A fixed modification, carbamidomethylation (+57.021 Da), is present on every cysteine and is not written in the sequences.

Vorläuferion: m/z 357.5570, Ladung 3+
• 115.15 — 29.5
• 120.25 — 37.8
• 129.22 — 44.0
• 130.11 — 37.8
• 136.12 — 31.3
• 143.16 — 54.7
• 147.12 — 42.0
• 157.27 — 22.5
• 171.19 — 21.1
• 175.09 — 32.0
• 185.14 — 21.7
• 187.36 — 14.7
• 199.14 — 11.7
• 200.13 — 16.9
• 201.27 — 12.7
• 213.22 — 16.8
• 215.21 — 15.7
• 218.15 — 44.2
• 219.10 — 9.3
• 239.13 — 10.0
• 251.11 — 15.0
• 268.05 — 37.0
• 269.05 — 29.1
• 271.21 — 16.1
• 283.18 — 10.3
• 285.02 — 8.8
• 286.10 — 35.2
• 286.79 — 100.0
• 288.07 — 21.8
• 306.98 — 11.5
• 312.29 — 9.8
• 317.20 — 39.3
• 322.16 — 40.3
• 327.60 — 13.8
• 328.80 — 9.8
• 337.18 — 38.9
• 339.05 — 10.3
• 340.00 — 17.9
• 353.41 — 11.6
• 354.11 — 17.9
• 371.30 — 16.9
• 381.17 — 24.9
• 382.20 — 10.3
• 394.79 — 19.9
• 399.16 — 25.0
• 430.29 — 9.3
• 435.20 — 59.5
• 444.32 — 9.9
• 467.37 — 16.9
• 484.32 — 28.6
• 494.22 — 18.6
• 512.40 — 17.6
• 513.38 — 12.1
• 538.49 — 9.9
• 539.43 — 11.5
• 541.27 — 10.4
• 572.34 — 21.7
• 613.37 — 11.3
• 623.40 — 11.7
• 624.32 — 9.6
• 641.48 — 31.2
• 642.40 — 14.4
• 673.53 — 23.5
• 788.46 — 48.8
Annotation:
218.15	y2
147.12	y1
317.20	y3
337.18	y6²⁺
286.10	b2
641.48	b5
399.16	b3
381.17	b3-H2O
512.40	b4
200.13	y2-H2O or b3²⁺
642.40	b5 13C
312.29	b5-H2O²⁺
430.29	y4
Putative IDs:
  ERLLELVAK | 99%
Modified residues: none | Monoisotopic mass: 1069.6495 Da | Share of listed intensity explained: 23% | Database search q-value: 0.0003 | Protein: GTPase Era (era, A0A1P8QUH7) | Residues the ladder does not order: E1-R2

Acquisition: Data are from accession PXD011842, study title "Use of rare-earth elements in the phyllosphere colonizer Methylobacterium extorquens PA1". This one is from Methylorubrum extorquens PA1. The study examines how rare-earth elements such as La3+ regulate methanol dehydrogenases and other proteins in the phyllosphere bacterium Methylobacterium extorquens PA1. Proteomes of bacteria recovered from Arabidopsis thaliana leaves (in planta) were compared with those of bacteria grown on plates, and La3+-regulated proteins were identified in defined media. Protein digestion was performed with trypsin. Spectra from Orbitrap Fusion, fragmentation method HCD. MS2 resolution: low (0.5 m/z tolerance).